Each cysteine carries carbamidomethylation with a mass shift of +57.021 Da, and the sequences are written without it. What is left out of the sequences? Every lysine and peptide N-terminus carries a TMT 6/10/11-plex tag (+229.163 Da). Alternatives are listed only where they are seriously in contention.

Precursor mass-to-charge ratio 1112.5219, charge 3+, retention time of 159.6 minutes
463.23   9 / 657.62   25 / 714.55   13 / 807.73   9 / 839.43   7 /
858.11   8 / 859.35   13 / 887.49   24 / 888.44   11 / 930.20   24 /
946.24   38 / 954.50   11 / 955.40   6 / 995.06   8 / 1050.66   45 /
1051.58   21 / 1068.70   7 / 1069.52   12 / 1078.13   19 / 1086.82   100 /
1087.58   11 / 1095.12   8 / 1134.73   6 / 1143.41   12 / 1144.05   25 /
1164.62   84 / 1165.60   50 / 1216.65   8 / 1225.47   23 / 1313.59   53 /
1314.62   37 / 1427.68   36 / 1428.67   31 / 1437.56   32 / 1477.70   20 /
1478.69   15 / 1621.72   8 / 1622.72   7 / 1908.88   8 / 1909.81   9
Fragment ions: 463.23: y2 +SK | 839.43: y5 +DNF | 954.50: y6 +D | 1069.52: y7 +D | 1216.65: y8 +F | 1313.59: y9 +P | 657.62: y9 2+ | 1427.68: y10 +N | 714.55: y10 2+ | 807.73: y11 2+ +W | 858.11: y12 2+ +T | 930.20: y14 2+ +GS | 1086.82: y17 2+ +PSE | 1143.41: y18 2+ +N | 1225.47: y19 2+ +Y | 887.49: b6 | 1050.66: b7 +Y | 1164.62: b8 +N | 1477.70: b11 +PSE | 1621.72: b13 +GS | 1908.88: b15 +TW | 1437.56: b23 2+ | 946.24: b15-H2O 2+ | 888.44: b6 13C | 955.40: y6 13C | 1051.58: b7 13C | 1165.60: b8 13C | 1314.62: y9 13C | 1428.67: y10 13C | 1478.69: b11 13C | 1622.72: b13 13C | 1909.81: b15 13C
Hits:
- TSQQNVYNPSEGSTWNPFDDDNFSK: 0.99
Mass error: +0.6 ppm | Protein: AP2-associated protein kinase 1 (AAK1, Q2M2I8) | Location: 681-705 | Protein's organism: Homo sapiens | Neutral mass: 3334.544 Da | Residues whose order the peaks leave open: T1-V6, P9-E11, G12-S13, D21-F23, S24-K25

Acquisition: Sample origin: Homo sapiens. The sample was digested using trypsin. The peptide ions were fragmented by CID; the mass spectrometer was Orbitrap Fusion Lumos. The fragment scans are low resolution (about ±0.5 m/z).